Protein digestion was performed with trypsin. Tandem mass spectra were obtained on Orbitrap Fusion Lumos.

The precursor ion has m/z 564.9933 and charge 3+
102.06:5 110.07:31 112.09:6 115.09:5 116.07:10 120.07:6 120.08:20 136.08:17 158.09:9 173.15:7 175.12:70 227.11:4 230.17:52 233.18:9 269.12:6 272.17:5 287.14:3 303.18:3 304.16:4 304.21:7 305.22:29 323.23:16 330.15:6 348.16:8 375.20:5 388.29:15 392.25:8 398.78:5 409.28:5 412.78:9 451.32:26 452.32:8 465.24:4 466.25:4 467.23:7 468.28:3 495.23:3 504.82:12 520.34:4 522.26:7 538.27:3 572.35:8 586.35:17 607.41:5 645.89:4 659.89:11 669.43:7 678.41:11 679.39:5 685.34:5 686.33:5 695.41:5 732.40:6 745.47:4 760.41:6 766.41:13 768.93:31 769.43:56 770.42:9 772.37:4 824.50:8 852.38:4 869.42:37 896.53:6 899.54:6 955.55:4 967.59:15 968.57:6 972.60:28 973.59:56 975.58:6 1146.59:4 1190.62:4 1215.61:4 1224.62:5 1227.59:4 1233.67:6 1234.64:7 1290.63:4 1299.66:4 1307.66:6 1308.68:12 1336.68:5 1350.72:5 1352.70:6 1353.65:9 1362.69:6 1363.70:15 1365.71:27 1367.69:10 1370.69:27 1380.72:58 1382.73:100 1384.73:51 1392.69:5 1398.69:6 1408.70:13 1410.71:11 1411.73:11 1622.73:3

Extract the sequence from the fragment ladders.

For the precursor at m/z 564.9933 in charge state 3+, the neutral mass is 1691.958 Da.

Stepping through the y ions from the C-terminus, beginning from water plus a proton (19.018):
y1 175.12: +156.10 = R
y2 304.16: +129.04 = E
y3 375.20: +71.04 = A
y4 522.26: +147.06 = F
y5 685.34: +163.08 = Y
y6 772.37: +87.03 = S
y7 869.42: +97.05 = P
How far from the last y ion to MH+? 823.55 = a gap, perhaps K(+304.21) + S, after taking off the terminal +304.21

Sequence with mass gaps: <823.55>PSYFAER.

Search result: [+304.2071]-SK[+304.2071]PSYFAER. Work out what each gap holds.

823.55 Da is [+304.2071]-SK[+304.2071], whose residues add up to 823.541.
The peptide's calculated mass is 1691.949 Da.

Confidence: near certain
Interpreted peaks:
175.12	y1
869.42	y7
305.22	cleaved tag
120.08	imm F
136.08	imm Y
586.35	b5^2
504.82	b4^2
659.89	b6^2
158.09	y1-NH3
412.78	b2^2
392.25	b1
522.26	y4
112.09	imm R-NH3
375.20	y3
102.06	imm E
695.41	b7^2
685.34	y5
852.38	y7-NH3
772.37	y6
304.16	y2
287.14	y2-NH3